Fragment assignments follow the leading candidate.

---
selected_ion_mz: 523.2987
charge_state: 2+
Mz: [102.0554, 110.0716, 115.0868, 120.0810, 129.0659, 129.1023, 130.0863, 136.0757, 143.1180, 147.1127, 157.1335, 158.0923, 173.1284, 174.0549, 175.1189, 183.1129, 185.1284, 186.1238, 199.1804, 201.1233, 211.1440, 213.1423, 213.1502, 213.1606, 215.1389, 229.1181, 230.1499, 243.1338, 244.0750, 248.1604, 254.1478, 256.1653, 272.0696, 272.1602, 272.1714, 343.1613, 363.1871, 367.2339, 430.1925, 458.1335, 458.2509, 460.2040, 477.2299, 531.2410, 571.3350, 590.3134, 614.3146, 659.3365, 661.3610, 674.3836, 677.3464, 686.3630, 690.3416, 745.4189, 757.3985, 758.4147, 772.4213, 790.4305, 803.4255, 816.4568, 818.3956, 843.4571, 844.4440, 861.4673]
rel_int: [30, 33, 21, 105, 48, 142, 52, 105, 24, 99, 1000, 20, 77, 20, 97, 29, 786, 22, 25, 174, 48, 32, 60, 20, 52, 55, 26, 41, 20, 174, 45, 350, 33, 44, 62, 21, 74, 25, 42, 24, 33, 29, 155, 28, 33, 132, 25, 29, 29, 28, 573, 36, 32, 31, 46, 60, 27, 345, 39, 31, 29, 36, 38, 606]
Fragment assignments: 157.1335 a2, 185.1284 b2, 861.4673 y8, 677.3464 y6, 256.1653 b3, 790.4305 y7, 201.1233 internal LS, 248.1604 y2, 477.2299 y4, 129.1023 y1-H2O, 590.3134 y5, 147.1127 y1, 173.1284 internal LS-CO, 363.1871 y3, 130.0863 y1-NH3, 254.1478 internal ALS-H2O, 272.1602 internal ALS, 430.1925 internal SLND, 844.4440 y8-NH3, 843.4571 y8-H2O, 183.1129 internal LS-H2O, 659.3365 y6-H2O, 460.2040 y4-NH3, 772.4213 y7-H2O, 230.1499 y2-H2O, 343.1613 internal LND
Putative peptide: ALALSLNDTK [confident, 99%]
Mods: none; Theoretical neutral mass: 1044.5815 Da; Explained intensity: 77%; Backbone bonds with an ion: 8 of 9; Precursor neutral mass: 1044.583 Da

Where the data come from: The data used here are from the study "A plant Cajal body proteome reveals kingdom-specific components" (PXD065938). The sample material stems from Nicotiana benthamiana. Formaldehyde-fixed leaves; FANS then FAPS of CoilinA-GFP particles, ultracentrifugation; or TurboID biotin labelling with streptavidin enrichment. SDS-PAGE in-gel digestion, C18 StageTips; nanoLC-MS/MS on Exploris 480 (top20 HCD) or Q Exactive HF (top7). Experimental condition: material: leaf; extract: streptavidin-enriched biotinylated proteins; treatment: biotin labelling; method: Q Exactive HF, top7; pooled peak list. Digestion: trypsin. The peak lists were processed by MaxQuant, which moves fragments of known charge to their 1+ m/z.